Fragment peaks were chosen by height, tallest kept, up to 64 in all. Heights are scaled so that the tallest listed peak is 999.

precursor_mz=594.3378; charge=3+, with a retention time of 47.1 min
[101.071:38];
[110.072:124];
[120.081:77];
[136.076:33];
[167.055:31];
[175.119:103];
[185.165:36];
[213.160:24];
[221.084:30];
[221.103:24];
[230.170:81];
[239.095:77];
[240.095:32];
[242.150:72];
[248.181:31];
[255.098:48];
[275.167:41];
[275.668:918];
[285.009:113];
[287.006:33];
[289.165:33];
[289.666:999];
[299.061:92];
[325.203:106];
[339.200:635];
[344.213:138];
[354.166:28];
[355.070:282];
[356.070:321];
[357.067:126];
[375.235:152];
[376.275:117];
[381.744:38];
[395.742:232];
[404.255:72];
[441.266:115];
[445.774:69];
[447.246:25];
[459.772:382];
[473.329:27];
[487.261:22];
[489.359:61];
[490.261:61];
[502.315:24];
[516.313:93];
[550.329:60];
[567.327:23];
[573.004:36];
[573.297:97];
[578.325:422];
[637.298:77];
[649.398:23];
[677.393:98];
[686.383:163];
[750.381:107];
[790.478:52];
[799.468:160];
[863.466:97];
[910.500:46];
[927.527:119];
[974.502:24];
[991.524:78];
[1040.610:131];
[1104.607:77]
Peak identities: 175.119 = y1; 375.235 = y3; 490.261 = y4; 637.298 = y5; 750.381 = y6; 863.466 = y7; 991.524 = y8; 1104.607 = y9; 344.213 = b1; 441.266 = b2; 578.325 = b3; 289.666 = b3++; 677.393 = b4; 339.200 = b4++; 790.478 = b5; 395.742 = b5++; 459.772 = b6++; 516.313 = b7++; 573.297 = y5-CH4SO; 686.383 = y6-CH4SO; 799.468 = y7-CH4SO; 927.527 = y8-CH4SO; 974.502 = y8-NH3; 487.261 = y8-H2O++; 1040.610 = y9-CH4SO; 550.329 = a3; 649.398 = a4; 573.004 = p-CH4SO+++; 185.165 = internal-VL-CO; 213.160 = internal-VL; 242.150 = internal-LQ; 101.071 = imm Q; 110.072 = imm H; 230.170 = whole tag
Possible peptides:
1. [TMT6plex]-NPHVLQLLM[Oxidation]DSLR (prob. 0.99)
Formula: C75[13C]4H134N21[15N]O22S; Theoretical neutral mass: 1779.9868 Da; Mass error: +2.7 ppm; Explained intensity: 63%; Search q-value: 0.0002; Source protein: Glycogen debranching enzyme GlgX (glgX, A0A6P1ZEC9); Observed mass: 1779.992 Da

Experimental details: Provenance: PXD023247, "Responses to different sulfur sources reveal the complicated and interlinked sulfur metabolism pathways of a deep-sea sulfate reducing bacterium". In terms of species, the sample is from Oceanidesulfovibrio marinus. Recorded for this sample: run type: fraction series; strain: CS1; material: cells. The protease used was trypsin. Instrument: Q Exactive Plus (fragmentation by HCD).